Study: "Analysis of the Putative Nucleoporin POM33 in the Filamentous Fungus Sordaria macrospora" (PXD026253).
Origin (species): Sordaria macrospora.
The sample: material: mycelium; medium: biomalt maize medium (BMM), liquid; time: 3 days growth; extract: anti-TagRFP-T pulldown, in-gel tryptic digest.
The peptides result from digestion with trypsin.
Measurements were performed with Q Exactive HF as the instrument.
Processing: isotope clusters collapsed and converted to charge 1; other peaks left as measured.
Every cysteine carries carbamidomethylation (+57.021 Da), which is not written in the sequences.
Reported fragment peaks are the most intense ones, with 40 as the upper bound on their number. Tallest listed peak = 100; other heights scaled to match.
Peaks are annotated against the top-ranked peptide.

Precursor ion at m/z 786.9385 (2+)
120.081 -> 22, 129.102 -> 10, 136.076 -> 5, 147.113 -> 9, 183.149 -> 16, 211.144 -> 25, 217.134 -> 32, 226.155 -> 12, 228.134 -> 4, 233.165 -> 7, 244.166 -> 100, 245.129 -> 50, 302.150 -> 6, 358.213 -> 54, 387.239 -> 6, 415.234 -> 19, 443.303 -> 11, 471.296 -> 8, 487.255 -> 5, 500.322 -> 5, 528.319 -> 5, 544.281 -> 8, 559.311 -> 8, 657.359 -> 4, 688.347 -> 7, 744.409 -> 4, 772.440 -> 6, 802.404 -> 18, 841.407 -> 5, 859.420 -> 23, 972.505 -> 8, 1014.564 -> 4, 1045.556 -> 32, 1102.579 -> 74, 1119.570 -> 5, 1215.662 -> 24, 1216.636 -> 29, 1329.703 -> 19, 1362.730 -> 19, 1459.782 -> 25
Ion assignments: y1 +K = 147.11, y2 +P = 244.17, y5 +SID = 559.31, y6 +E = 688.35, y9 +PFL = 1045.56, y10 +G = 1102.58, y11 +I = 1215.66, y12 +F = 1362.73, y13 +P = 1459.78, b2 +IP = 211.14, b3 +F = 358.21, b4 +I = 471.30, b5 +G = 528.32, b7 +PF = 772.44, b9 +LE = 1014.56, b12 +SID = 1329.70, y1-H2O = 129.10, y2-H2O = 226.16, a2 = 183.15, a4 = 443.30, a5 = 500.32, int. PF-CO = 217.13, int. PF = 245.13, int. GPF = 302.15, int. PFIG = 415.23, int. PFLE = 487.26, imm. F = 120.08
Putative IDs:
1. IPFIGPFLESIDPK (99%)
Modified residues: none
Elemental formula: C77H117N15O20
Precursor mass error: +1.6 ppm
Matched intensity: 83%
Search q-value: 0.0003
Species: Sordaria macrospora
Neutral mass: 1571.862 Da
Order not shown by the fragments: P6-F7, S10-D12